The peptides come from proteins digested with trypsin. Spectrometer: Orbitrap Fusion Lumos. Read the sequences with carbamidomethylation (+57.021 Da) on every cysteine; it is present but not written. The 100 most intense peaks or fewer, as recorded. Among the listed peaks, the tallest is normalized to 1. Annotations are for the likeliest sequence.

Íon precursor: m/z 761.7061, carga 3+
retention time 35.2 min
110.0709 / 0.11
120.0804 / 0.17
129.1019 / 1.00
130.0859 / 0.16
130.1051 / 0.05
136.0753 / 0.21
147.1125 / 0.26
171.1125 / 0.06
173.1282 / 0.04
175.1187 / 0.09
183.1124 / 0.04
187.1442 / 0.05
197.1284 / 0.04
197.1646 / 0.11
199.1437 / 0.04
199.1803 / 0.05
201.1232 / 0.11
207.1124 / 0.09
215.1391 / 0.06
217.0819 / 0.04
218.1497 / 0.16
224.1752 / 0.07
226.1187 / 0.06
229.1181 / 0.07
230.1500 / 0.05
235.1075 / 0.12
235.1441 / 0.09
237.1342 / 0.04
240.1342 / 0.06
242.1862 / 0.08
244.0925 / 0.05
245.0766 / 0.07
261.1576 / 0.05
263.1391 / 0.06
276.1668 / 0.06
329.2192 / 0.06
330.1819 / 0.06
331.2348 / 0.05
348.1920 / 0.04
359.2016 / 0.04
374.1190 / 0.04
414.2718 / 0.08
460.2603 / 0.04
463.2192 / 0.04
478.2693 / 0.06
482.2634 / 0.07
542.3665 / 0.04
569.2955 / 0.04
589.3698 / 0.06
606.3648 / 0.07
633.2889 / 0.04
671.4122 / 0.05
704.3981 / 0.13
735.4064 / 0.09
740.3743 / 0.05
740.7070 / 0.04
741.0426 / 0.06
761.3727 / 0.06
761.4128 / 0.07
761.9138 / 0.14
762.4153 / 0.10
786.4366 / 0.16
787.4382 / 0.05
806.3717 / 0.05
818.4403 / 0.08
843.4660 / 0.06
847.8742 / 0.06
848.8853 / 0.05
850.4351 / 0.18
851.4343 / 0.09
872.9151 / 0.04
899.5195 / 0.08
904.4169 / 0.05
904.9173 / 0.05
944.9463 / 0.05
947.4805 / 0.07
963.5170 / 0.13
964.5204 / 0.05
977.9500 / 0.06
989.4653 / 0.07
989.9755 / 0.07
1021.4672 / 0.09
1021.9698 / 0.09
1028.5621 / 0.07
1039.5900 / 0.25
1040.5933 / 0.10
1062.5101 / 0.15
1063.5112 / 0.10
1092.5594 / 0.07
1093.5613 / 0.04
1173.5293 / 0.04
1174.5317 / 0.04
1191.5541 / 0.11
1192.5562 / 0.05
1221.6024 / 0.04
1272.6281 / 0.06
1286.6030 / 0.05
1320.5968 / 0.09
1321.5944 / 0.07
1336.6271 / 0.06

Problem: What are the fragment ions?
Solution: 147.11 (y1) | 218.15 (y2) | 331.23 (y3) | 478.27 (y4) | 606.36 (y5) | 735.41 (y6) | 850.44 (y7) | 963.52 (y8) | 482.26 (y8(2+)) | 1092.56 (y9) | 1221.60 (y10) | 1336.63 (y11) | 847.87 (y14(2+)) | 904.42 (y15(2+)) | 977.95 (y16(2+)) | 1021.47 (y17(2+)) | 242.19 (b2) | 329.22 (b3) | 589.37 (b5) | 704.40 (b6) | 818.44 (b7) | 947.48 (b8) | 1062.51 (b9) | 1191.55 (b10) | 1320.60 (b11) | 129.10 (y1-H2O) | 130.09 (y1-NH3) | 201.12 (y2-NH3) | 414.27 (y4-CH4SO) | 460.26 (y4-H2O) | 542.37 (y5-CH4SO) | 671.41 (y6-CH4SO) | 359.20 (y6-H2O(2+)) | 786.44 (y7-CH4SO) | 899.52 (y8-CH4SO) | 1028.56 (y9-CH4SO) | 1272.63 (y11-CH4SO) | 989.47 (y17-CH4SO(2+)) | 224.18 (b2-H2O) | 1174.53 (b10-NH3) | 740.37 (precursor-CH4SO(3+)) | 330.18 (int(LSF-H2O)) | 348.19 (int(LSF)) | 374.12 (int(EDE)) | 463.22 (int(SFLD)) | 120.08 (F immonium) | 130.11 (y1-H2O M+1) | 740.71 (precursor-CH4SO(3+) M+1) | 741.04 (precursor-CH4SO(3+) M+2) | 787.44 (y7-CH4SO M+1) | 851.43 (y7 M+1) | 904.92 (y15(2+) M+1) | 964.52 (y8 M+1) | 989.98 (y17-CH4SO(2+) M+1) | 1021.97 (y17(2+) M+1) | 1063.51 (b9 M+1) | 1093.56 (y9 M+1) | 1192.56 (b10 M+1) | 1321.59 (b11 M+1)

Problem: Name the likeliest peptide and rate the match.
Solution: KLSFLDNEDEELDEKM(ox)IAK
Estimated confidence: secure
Runners-up: none

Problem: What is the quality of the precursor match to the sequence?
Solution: theoretical_mz=761.7069; error=-1.0 ppm.